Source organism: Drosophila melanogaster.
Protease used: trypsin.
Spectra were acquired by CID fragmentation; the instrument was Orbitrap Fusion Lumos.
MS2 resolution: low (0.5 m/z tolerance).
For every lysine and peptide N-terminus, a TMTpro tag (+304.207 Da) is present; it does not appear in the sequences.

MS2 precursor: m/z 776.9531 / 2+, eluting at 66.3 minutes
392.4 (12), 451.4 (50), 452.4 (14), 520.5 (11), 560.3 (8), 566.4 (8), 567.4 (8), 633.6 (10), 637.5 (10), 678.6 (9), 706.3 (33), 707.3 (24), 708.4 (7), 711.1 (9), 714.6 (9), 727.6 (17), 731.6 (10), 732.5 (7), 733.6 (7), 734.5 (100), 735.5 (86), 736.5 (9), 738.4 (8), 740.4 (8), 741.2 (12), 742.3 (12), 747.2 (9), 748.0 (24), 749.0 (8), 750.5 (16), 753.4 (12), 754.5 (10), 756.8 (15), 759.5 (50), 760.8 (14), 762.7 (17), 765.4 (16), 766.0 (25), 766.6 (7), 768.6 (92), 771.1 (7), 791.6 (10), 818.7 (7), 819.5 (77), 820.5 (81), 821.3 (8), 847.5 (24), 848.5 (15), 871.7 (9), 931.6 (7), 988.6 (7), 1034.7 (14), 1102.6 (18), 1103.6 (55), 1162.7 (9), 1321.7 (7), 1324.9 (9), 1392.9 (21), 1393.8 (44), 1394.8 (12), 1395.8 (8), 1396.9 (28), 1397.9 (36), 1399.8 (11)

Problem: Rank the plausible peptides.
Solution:
1. SQWLPADK [0.99]

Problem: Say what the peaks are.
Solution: 392.4 is b1, 451.4 is y1, 452.4 is y1 M+1, 520.5 is b2, 566.4 is y2, 637.5 is y3, 706.3 is b3, 734.5 is y4, 819.5 is b4, 847.5 is y5, 848.5 is y5 M+1, 1102.6 is b7